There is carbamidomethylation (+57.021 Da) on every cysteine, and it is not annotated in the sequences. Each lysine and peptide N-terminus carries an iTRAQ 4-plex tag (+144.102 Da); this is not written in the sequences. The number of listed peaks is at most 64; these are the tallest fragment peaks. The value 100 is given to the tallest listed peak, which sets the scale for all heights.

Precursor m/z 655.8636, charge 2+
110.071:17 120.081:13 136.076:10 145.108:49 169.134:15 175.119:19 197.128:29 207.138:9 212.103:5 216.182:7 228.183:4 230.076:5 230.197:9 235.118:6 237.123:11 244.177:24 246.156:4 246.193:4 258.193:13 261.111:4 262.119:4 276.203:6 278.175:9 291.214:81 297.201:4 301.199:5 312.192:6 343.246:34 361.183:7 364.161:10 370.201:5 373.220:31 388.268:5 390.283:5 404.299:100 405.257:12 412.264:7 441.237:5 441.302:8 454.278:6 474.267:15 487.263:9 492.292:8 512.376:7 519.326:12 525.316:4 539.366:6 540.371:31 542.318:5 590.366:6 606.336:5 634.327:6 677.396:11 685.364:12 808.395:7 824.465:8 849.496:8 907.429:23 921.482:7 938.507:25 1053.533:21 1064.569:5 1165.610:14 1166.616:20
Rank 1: IN(+0.98)NFSADIK [99%]
Modified residues: deamidation on N2 | Molecular formula: C53[13C]6H95N13[15N]2O18 | Precursor mass error: +0.4 ppm | Intensity explained: 49% | Cleavages seen: 8 of 8 | Protein: Plastin-3 (Pls3, Q99K51) | Position in protein: 289-297 | Protein's organism: Mus musculus | Measured neutral mass: 1309.713 Da | Order not fixed by the main ion series: none
Explained peaks: imm. F 120.081, cleaved tag 145.108, internal N(+0.98)N 230.076, a1 230.197, b1 258.193, internal NF 262.119, y1 291.214, b2 373.220, y2 404.299, b3 487.263, y3 519.326, y4 590.366, a4 606.336, b4 634.327, y5 677.396, y6 824.465, b7 907.429, y7-NH3 921.482, y7 938.507, y8 1053.533

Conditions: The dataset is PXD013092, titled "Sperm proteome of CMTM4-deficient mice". Sample source (organism): Mus musculus. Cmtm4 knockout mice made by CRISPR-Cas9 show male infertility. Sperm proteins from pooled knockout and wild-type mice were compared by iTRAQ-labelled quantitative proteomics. Conditions of this sample: material: sperm; itraq mix: Cmtm4 knockout and wild type. Digestion enzyme: trypsin. The instrument used was Q Exactive.